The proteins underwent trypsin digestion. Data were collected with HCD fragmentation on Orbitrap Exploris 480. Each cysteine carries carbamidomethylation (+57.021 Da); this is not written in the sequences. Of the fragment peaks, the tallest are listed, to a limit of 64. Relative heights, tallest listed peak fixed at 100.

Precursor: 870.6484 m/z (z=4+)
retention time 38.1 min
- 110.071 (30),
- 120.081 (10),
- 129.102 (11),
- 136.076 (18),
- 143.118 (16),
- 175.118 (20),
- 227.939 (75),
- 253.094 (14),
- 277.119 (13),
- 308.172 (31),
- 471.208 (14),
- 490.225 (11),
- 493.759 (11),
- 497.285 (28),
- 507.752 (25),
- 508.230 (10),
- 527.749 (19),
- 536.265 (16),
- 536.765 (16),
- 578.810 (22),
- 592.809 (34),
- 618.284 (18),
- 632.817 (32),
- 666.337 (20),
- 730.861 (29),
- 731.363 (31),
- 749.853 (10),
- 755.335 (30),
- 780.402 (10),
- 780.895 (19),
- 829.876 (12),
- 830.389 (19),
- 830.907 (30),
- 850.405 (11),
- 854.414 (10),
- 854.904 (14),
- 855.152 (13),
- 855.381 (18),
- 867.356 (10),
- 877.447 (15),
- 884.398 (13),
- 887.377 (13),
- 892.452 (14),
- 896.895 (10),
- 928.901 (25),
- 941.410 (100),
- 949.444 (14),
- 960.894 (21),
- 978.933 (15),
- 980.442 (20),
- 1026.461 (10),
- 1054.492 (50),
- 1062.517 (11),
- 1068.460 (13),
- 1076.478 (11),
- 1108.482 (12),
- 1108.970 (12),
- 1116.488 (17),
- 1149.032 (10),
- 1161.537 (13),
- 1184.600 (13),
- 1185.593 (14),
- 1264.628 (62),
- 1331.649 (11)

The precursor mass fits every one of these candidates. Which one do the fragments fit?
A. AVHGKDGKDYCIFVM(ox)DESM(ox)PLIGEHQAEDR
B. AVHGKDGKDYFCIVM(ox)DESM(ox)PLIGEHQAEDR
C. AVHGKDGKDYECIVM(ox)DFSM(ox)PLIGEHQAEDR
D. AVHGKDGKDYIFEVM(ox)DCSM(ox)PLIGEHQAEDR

Choose D, AVHGKDGKDYIFEVM(ox)DCSM(ox)PLIGEHQAEDR. b and y ion matches: 16 for A, 15 for B, 15 for C and 23 for D.

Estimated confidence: 0.99
Peak labels: 110.071: Imm-H, 120.081: Imm-F, 136.076: Imm-Y, 143.118: a2, 175.118: y1, 277.119: internal-FE, 308.172: b3, 471.208: y8(2+), 490.225: y4, 527.749: y9(2+), 536.265: b10(2+), 536.765: b10(2+) M+1, 592.809: b11(2+), 618.284: y5, 632.817: y11(2+), 666.337: b12(2+), 730.861: b13(2+), 731.363: b13(2+) M+1, 749.853: y13(2+), 755.335: y6, 780.402: b14(2+), 829.876: y14(2+), 855.381: y15-CH4SO(2+), 867.356: y7-NH3, 884.398: y7, 887.377: y15(2+), 928.901: y16-CH4SO(2+), 941.410: y8, 960.894: y16(2+), 1026.461: b18-NH3(2+), 1054.492: y9, 1108.482: b19(2+), 1184.600: b11, 1185.593: b11 M+1, 1264.628: y11